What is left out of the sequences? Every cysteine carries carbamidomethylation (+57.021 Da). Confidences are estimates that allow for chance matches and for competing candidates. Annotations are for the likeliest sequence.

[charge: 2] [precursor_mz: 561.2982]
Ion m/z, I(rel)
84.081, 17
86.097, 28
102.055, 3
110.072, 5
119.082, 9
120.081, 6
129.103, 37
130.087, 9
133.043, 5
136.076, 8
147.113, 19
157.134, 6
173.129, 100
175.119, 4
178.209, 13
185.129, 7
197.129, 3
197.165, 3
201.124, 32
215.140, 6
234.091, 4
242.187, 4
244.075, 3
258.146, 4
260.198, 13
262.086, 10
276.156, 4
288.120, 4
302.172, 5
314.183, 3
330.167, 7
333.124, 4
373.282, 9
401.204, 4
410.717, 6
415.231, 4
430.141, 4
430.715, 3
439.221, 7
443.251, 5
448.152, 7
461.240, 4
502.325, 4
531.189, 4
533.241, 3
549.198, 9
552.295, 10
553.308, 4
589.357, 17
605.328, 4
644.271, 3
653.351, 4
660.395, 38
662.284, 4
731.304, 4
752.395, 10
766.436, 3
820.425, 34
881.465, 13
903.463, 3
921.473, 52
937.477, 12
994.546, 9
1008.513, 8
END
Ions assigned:
84.081 → Imm-K-NH3
86.097 → Imm-L/I
102.055 → Imm-E
129.103 → y1-H2O
130.087 → y1-NH3
133.043 → Imm-C(cam)
147.113 → y1
173.129 → a2
197.129 → internal LT-H2O
201.124 → b2
215.140 → internal LT
234.091 → internal TC-CO
242.187 → y2-H2O
244.075 → internal TC-H2O
260.198 → y2
262.086 → internal TC
288.120 → internal ASE
302.172 → b3
330.167 → internal SEI
333.124 → internal TCA
373.282 → y3
401.204 → internal ASEI
410.717 → y7(2+)
443.251 → internal SEIL
448.152 → internal CASE
461.240 → y8(2+)
502.325 → y4
533.241 → b5
552.295 → p-H2O(2+)
589.357 → y5
660.395 → y6
731.304 → b7-H2O
820.425 → y7
903.463 → y8-H2O
921.473 → y8
Assignment: SLTCASEILK, 99%
Molecular formula: C47H84N12O17S
Intensity explained: 75%
Residues whose order the peaks leave open: S1-L2

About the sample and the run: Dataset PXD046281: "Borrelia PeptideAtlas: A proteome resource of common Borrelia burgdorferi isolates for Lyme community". The analysed material came from Borreliella burgdorferi. The sample: run type: fraction series; strain: B31-5A4; extract: total proteome, high pH reversed-phase fractionation; fraction: fraction 1.